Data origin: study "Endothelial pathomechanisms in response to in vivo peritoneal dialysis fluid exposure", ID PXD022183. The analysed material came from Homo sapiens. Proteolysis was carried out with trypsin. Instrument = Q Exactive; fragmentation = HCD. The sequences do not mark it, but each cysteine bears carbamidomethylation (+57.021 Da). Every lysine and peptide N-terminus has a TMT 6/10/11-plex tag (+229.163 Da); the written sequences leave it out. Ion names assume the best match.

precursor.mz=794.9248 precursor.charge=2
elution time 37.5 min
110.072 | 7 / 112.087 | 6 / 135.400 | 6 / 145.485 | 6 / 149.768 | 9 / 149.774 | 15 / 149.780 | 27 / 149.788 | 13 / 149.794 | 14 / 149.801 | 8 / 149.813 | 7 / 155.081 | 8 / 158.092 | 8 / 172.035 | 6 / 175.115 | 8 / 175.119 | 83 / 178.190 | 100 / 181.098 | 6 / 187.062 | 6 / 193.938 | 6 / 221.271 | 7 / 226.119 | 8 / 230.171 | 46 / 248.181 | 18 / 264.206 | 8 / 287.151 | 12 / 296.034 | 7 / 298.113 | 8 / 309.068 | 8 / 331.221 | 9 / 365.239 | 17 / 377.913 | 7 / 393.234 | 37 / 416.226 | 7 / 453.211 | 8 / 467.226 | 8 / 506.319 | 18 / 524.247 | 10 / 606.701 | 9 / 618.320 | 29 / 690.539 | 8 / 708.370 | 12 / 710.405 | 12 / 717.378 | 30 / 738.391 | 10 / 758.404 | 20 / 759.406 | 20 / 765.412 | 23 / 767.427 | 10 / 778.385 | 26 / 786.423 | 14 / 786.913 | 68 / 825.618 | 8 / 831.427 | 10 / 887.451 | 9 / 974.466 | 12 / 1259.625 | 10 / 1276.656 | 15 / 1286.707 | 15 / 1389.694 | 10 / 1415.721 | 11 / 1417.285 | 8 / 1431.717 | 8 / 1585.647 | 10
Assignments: 175.119 (y(1)); 230.171 (tag ion); 393.234 (b(1)); 758.404 (b(4)); 506.319 (b(2)); 365.239 (a(1)); 331.221 (y(2)); 887.451 (b(5)); 158.092 (y(1)-NH3); 416.226 (y(7)^2); 110.072 (imm(H)); 112.087 (imm(R-NH3))
First choice: YLHDESGLNRR
Match confidence: secure
Could also be: none close
Modified residues: only the fixed ones
Formula: C65[13C]4H110N21[15N]O21
Precursor error: +1.9 ppm
Matched intensity: 27%
Bonds covered: 6 of 10
From protein: Septin-2 (SEPTIN2, Q15019)
Taxon: Homo sapiens
Order not shown by the fragments: H3-D4, S6-N9